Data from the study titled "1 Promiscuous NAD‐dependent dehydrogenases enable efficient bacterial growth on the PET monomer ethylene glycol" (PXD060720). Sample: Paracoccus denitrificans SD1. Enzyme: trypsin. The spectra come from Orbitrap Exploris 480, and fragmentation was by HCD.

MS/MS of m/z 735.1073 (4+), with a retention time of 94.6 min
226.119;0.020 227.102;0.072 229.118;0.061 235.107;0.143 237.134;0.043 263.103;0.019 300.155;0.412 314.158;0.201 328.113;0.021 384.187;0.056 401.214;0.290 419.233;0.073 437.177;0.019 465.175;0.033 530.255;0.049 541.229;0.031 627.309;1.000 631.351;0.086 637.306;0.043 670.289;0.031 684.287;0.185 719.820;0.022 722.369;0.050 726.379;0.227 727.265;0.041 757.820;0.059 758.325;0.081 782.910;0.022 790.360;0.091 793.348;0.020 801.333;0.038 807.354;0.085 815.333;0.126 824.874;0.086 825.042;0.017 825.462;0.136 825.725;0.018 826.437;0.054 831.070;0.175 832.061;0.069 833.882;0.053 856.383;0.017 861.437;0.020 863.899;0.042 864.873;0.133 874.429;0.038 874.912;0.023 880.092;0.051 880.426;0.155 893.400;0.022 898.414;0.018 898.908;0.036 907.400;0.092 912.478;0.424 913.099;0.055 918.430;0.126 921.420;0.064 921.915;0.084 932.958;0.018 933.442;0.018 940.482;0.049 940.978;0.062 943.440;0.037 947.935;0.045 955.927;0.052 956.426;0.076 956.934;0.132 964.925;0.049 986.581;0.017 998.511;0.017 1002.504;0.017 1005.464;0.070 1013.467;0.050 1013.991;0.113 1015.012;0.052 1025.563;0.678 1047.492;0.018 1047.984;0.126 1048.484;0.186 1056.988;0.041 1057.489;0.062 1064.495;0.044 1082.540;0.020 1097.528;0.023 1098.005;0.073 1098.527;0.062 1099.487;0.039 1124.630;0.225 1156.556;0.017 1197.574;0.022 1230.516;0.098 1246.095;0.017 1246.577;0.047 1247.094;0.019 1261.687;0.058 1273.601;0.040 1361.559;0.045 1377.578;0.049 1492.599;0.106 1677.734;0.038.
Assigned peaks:
y(3) +PER	401.21
y(4) +E	530.26
y(5) +P	627.31
y(5)^2	314.16
y(6) +V	726.38
y(8) +SV	912.48
y(9) +L	1025.56
y(10) +V	1124.63
y(11) +H	1261.69
y(11)^2	631.35
y(14)^2 +TAM	782.91
y(17)^2 +DTV	940.48
y(19)^2 +HF	1082.54
y(21)^2 +DD	1197.57
y(22)^2 +P	1246.10
y(22)^3	831.07
y(23)^3 +F	880.09
y(24)^3 +D	918.43
b(3) +ALD	300.16
b(16)^2	907.40
b(17)^2 +V	956.93
b(18)^2 +L	1013.47
b(19)^2 +S	1056.99
y(3)-NH3	384.19
b(19)-H2O^2	1047.98
PE internal	227.10
LD internal	229.12
DF-CO internal	235.11
HV internal	237.13
DF internal	263.10
PDD internal	328.11
PDDH internal	465.18
PDDHFD internal	727.27
y(23)^3 13C	880.43
y(17)^2 13C	940.98
b(19)-H2O^2 13C	1048.48
b(19)^2 13C	1057.49
Candidate: ALDFPDDHFDTVTAMHVLSVVPEPER, almost certain, 99%
Modified residues: none
Explained intensity: 63%
Bonds covered: 16 of 25
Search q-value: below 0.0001
Taxon: Paracoccus denitrificans
Neutral mass: 2936.400 Da
Order taken from the database: A1-L2, H8-F9, D10-V12, T13-M15, P24-R26